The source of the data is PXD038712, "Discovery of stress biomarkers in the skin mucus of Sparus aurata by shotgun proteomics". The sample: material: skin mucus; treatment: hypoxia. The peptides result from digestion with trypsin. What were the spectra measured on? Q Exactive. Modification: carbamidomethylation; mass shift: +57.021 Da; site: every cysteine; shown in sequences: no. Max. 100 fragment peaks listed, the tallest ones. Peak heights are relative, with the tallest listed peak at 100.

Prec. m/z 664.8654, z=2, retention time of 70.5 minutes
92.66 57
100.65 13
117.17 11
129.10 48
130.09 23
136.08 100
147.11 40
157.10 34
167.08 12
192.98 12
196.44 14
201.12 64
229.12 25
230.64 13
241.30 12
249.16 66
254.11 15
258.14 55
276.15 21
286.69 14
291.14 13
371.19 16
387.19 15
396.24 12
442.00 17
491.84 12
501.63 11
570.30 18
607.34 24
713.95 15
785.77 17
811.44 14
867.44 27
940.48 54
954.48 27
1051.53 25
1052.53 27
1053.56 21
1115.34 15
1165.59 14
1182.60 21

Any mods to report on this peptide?
No modifications to list.

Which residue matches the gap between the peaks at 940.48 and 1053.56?
The residue matching the gap of 113.08 is leucine or isoleucine (L/I), residue mass 113.08.

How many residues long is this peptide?
11 residues in total.

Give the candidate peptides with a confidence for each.
DLANRLQELEK (confidence 99%)

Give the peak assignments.
129.10 [y1-H2O] | 130.09 [y1-NH3] | 147.11 [y1] | 201.12 [a2] | 229.12 [b2] | 258.14 [y2-H2O] | 276.15 [y2] | 371.19 [internal-LQE] | 570.30 [b5] | 607.34 [y10^2+] | 811.44 [b7] | 940.48 [b8] | 1053.56 [b9] | 1165.59 [b10-NH3] | 1182.60 [b10]

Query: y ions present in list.
y1, y2 and y10.

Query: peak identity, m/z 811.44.
Ion b7 is the peak at m/z 811.44: the first 7 residues (DLANRLQ), charge 1+.

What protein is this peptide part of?
Envoplakin-like (LOC115575925, A0A671U1W8), residues 235 to 245.